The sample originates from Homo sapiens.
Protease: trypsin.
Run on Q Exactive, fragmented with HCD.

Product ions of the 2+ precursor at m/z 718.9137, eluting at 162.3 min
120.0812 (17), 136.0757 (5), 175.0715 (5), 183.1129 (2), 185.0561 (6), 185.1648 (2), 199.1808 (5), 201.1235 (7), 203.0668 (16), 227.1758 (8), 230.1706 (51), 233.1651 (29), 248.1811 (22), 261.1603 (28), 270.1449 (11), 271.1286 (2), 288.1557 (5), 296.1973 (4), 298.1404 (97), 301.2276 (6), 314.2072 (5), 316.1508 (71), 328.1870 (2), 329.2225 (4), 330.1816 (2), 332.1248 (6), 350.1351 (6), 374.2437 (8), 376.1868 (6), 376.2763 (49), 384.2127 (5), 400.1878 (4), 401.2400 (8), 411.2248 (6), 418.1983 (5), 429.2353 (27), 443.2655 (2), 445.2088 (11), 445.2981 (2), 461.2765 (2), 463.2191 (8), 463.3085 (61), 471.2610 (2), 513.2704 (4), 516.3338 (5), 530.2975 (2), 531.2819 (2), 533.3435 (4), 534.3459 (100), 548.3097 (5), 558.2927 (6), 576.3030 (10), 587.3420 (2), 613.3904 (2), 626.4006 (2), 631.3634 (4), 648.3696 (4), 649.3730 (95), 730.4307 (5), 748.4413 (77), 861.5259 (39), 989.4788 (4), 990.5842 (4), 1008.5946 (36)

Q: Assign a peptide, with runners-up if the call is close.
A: {"DSLIFLVDASK(tmt)": "99%"}

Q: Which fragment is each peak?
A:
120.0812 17 imm(F)
136.0757 5 none
175.0715 5 a2
183.1129 2 internal SL-H2O
185.0561 6 b2-H2O
185.1648 2 none
199.1808 5 internal LI-CO
201.1235 7 internal SL
203.0668 16 b2
227.1758 8 internal LI
230.1706 51 whole tag
233.1651 29 internal IF-CO
248.1811 22 none
261.1603 28 internal IF
270.1449 11 none
271.1286 2 none
288.1557 5 a3
296.1973 4 internal SLI-H2O
298.1404 97 b3-H2O
301.2276 6 none
314.2072 5 internal SLI
316.1508 71 b3
328.1870 2 internal LVD
329.2225 4 none
330.1816 2 none
332.1248 6 none
350.1351 6 none
374.2437 8 internal LIF
376.1868 6 none
376.2763 49 y1
384.2127 5 none
400.1878 4 none
401.2400 8 a4
411.2248 6 b4-H2O
418.1983 5 none
429.2353 27 b4
443.2655 2 none
445.2088 11 none
445.2981 2 y2-H2O
461.2765 2 internal SLIF
463.2191 8 none
463.3085 61 y2
471.2610 2 none
513.2704 4 none
516.3338 5 y3-H2O
530.2975 2 none
531.2819 2 none
533.3435 4 none
534.3459 100 y3
548.3097 5 a5
558.2927 6 b5-H2O
576.3030 10 b5
587.3420 2 none
613.3904 2 none
626.4006 2 none
631.3634 4 y4-H2O
648.3696 4 none
649.3730 95 y4
730.4307 5 y5-H2O
748.4413 77 y5
861.5259 39 y6
989.4788 4 none
990.5842 4 y7-H2O
1008.5946 36 y7